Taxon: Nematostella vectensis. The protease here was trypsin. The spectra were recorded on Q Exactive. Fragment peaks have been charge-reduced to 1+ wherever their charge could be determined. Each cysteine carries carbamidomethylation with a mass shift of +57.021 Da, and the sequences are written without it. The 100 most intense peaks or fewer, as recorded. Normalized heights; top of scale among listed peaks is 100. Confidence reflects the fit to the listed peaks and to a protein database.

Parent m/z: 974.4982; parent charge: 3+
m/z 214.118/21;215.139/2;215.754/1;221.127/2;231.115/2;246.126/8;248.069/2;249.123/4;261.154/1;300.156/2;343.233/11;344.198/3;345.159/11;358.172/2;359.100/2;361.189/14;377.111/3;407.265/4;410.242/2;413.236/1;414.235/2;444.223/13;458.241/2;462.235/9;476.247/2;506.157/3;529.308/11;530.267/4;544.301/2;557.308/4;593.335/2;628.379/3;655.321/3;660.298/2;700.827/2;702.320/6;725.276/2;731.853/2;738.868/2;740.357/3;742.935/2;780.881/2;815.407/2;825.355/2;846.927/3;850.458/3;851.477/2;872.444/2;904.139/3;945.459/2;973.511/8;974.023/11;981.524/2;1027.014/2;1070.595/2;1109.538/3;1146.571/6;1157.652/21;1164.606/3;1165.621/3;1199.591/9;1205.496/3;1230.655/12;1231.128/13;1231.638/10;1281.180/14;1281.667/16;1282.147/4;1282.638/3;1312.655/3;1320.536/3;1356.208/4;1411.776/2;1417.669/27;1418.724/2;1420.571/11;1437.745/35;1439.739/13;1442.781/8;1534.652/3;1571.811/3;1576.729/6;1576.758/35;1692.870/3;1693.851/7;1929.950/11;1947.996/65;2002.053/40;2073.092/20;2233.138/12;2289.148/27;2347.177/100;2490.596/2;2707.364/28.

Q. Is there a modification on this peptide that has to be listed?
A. No reportable modification.

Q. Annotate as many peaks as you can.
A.
y3 +LFK 407.265
y5 +AD 593.335
y7 +KE 850.458
y10 +SFD 1199.591
y11 +L 1312.655
y15 1692.870
y15^2 846.927
y18 +PIV 2002.053
y19 +A 2073.092
y20 +C 2233.138
y22 +GG 2347.177
y23^2 +L 1230.655
y24^2 +T 1281.180
b2 +NV 214.118
b3 +F 361.189
b4 +T 462.235
b4-18 444.223
b5-18 557.308
internal ADL 300.156

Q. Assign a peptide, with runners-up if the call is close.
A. NVFTLGGCAPIVGSHVLSFDKEADLFK (prob. 99%)

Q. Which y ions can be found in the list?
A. y3, y5, y7, y10, y11, y15, y18, y19, y20, y22, y23 and y24.

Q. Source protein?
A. DNA polymerase (NEMVEDRAFT_v1g233970, A7RH52), residues 343 to 369.

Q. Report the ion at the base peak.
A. m/z 2347.177 = y22; the last 22 residues (GGCAPIVGSHVLSFDKEADLFK), charge 1+.

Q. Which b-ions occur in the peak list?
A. b2, b3 and b4.